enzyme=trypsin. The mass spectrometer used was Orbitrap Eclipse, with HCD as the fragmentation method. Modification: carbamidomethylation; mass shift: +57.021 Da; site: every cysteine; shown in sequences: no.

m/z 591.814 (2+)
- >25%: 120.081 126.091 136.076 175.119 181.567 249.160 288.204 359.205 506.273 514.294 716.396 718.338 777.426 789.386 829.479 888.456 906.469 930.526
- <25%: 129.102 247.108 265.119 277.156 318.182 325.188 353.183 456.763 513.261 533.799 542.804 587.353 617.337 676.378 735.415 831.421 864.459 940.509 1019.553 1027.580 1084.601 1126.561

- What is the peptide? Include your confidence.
  YLETK[Acetyl]FPSR (0.99)

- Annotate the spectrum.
  120.081 is immonium F; 126.091 is immonium K(ac)-NH3; 136.076 is immonium Y; 175.119 is y1; 249.160 is a2; 277.156 is b2; 318.182 is int. K[Acetyl]F; 359.205 is y3; 506.273 is y4; 676.378 is y5; 777.426 is y6; 888.456 is y7-H2O; 906.469 is y7; 1019.553 is y8

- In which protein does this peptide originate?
  Cyclin CCL1 (CCL1, P37366), residues 282 to 290.

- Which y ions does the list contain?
  y1, y3, y4, y5, y6, y7 and y8.

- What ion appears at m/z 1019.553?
  Identity of m/z 1019.553: y8 - the last 8 residues (LETKFPSR), charge 1+.